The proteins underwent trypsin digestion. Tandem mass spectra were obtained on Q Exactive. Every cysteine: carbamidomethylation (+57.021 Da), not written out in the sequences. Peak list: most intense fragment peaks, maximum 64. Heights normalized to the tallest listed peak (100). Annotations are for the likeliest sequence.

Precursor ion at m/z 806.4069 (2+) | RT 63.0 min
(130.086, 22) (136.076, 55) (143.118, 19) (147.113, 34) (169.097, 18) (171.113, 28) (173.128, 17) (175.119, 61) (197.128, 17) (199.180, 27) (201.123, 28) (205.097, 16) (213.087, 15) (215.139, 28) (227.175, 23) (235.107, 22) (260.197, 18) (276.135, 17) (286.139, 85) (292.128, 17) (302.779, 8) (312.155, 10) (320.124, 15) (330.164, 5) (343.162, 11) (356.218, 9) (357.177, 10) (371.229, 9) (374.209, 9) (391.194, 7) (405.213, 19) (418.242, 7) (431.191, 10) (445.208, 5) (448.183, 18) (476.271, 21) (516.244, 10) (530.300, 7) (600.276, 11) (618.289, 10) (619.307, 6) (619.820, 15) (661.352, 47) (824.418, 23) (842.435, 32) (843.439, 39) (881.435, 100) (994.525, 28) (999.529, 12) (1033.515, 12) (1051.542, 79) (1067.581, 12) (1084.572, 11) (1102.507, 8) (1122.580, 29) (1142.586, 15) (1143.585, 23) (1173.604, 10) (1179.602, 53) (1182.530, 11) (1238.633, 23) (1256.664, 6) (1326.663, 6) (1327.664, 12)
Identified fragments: 147.113 y1+ +K; 260.197 y2+ +L; 476.271 y4+ +SE; 661.352 y6+ +GQ; 824.418 y7+ +Y; 881.435 y8+ +G; 994.525 y9+ +L; 1051.542 y10+ +G; 1122.580 y11+ +A; 1179.602 y12+ +G; 1326.663 y13+ +F; 171.113 b2+ +LG; 286.139 b3+ +D; 618.289 b7+; 130.086 y1-NH3+; 371.229 y3-H2O+; 600.276 b7-H2O+; 143.118 a2+; 205.097 internal FG; 276.135 internal FGA; 312.155 internal SEL-H2O; 320.124 internal GDF; 330.164 internal SEL; 391.194 internal GLGY; 136.076 Y immonium
Putative peptide: LGDFGAGLGYGQSELK, confident
Modified residues: none
Molecular formula: C72H110N18O24
Intensity explained: 54%
Backbone bonds with an ion: 12 of 15
Neutral mass: 1610.799 Da